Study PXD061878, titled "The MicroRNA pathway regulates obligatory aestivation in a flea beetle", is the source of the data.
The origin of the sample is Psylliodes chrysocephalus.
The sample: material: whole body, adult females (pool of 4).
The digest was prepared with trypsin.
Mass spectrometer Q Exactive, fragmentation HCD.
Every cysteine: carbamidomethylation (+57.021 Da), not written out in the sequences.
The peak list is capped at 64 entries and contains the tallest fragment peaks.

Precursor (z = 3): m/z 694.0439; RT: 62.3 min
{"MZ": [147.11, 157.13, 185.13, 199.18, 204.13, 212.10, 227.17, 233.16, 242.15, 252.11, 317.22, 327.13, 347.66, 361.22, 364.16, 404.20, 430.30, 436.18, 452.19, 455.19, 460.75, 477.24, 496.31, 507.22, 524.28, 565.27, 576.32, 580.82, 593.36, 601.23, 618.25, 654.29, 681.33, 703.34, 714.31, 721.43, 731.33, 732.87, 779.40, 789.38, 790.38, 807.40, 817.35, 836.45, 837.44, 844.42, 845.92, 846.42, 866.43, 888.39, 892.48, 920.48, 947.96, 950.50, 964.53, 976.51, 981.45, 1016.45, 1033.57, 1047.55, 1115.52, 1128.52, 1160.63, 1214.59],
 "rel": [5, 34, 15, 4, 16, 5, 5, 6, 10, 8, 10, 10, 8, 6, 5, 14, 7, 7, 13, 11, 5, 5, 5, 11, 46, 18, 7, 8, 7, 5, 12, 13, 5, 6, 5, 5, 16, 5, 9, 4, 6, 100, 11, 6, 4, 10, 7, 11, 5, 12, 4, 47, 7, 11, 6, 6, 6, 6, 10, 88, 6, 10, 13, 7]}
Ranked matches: {"HNAEIEIILPNDQYLLGK": "99%"}
Error: +4.7 ppm
Explained intensity: 67%
Bond coverage: 15 of 17
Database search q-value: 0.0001
Organism: Psylliodes chrysocephalus
Precursor neutral mass: 2079.110 Da
Stretches of unproven order: H1-N2, A3-E4
Fragment matches: y1 at 147.11, y2 at 204.13, y3 at 317.22, y4 at 430.30, y5 at 593.36, y6 at 721.43, y7 at 836.45, y8 at 950.50, y9 at 1047.55, y9++ at 524.28, y10 at 1160.63, y10++ at 580.82, b2 at 252.11, b4 at 452.19, b5 at 565.27, b6++ at 347.66, b7 at 807.40, b7++ at 404.20, b8 at 920.48, b8++ at 460.75, b9 at 1033.57, b7-H2O at 789.38, b7-NH3 at 790.38, a7 at 779.40, a8 at 892.48, internal II-CO at 199.18, internal PN at 212.10, internal II at 227.17, internal PND at 327.13, internal PNDQ at 455.19, internal PNDQY at 618.25, internal PNDQYL at 731.33